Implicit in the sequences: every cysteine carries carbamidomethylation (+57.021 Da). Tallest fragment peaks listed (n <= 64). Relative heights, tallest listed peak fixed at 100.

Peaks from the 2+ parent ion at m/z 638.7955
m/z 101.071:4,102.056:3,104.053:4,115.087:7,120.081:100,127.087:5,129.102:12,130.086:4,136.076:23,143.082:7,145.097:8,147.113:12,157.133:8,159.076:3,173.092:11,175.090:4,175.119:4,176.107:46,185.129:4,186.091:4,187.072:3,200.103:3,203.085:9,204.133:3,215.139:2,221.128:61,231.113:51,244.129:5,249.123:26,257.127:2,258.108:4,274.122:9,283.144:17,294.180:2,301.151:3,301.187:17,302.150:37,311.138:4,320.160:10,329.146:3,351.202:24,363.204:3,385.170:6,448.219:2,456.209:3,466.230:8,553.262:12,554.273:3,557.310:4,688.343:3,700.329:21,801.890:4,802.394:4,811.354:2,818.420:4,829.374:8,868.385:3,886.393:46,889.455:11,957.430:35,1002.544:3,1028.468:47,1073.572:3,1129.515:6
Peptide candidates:
1. FTAAGEFSN[+0.9840]GFK - 99%
Mods: deamidation on N9
Elemental formula: C59H81N13O19
Backbone bonds with an ion: 11 of 11
Source protein: ornithine carbamoyltransferase (GL50803_0010311, E2RTT6)
Organism: Giardia intestinalis
Measured neutral mass: 1275.576 Da
Stretches of unproven order: none
Ions assigned:
147.11  y1
294.18  y2
351.20  y3
466.23  y4
553.26  y5
700.33  y6
829.37  y7
886.39  y8
957.43  y9
1028.47  y10
1129.52  y11
249.12  b2
320.16  b3
448.22  b5
811.35  b8
129.10  y1-H2O
130.09  y1-NH3
868.39  y8-H2O
231.11  b2-H2O
302.15  b3-H2O
221.13  a2
115.09  internal-AA-CO
143.08  internal-AA
145.10  internal-TA-CO
159.08  internal-GE-CO
173.09  internal-TA
187.07  internal-GE
200.10  internal-AAG
244.13  internal-TAA
258.11  internal-AGE
301.15  internal-TAAG
329.15  internal-AAGE
102.06  imm. E
120.08  imm. F

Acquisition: Taxon: Giardia lamblia ATCC 50803. Sample conditions: material: trophozoite cells; medium: TYI-S-33; strain: WB-C6; genotype: parental, metronidazole sensitive. Proteolysis: trypsin. Run on Q Exactive Plus, fragmented with HCD.